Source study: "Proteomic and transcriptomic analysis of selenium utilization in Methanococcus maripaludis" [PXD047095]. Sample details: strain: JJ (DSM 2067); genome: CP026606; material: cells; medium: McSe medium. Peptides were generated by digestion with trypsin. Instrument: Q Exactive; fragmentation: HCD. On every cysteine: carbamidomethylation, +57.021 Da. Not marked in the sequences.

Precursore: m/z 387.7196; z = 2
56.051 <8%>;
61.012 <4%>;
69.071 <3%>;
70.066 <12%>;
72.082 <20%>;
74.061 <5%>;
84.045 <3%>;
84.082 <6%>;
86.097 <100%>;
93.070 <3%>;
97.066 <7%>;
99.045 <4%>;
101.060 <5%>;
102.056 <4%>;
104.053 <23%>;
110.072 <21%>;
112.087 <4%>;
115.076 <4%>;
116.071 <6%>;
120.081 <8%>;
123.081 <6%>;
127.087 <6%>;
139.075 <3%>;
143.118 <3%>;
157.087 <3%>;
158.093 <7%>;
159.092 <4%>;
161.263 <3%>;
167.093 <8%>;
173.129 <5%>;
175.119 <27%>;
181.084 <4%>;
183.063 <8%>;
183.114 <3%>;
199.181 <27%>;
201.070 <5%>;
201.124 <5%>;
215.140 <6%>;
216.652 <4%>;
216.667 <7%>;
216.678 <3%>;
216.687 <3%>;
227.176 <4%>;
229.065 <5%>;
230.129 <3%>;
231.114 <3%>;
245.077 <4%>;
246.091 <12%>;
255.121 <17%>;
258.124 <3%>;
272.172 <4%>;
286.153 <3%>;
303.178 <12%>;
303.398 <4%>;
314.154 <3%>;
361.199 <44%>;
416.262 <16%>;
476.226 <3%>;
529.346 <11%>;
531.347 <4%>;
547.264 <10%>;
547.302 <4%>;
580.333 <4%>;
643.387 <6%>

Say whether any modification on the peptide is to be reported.
No modifications to list.

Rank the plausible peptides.
1) MNILAGR, probability 0.98

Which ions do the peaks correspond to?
{"86.097": "immonium L/I", "104.053": "immonium M", "112.087": "immonium R-NH3", "158.093": "y1-NH3", "175.119": "y1", "229.065": "b2-NH3", "246.091": "b2", "286.153": "y3-NH3", "303.178": "y3", "416.262": "y4", "529.346": "y5", "643.387": "y6"}

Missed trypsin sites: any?
No.

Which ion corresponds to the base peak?
The peak at m/z 86.097 is the ion immonium L/I, which here means the immonium ion of leucine or isoleucine.

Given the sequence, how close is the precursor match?
Expected m/z 387.7182; deviation +3.7 ppm.

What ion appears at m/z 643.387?
The peak at m/z 643.387 is assigned to y6, which represents the last 6 residues (NILAGR), charge 1+.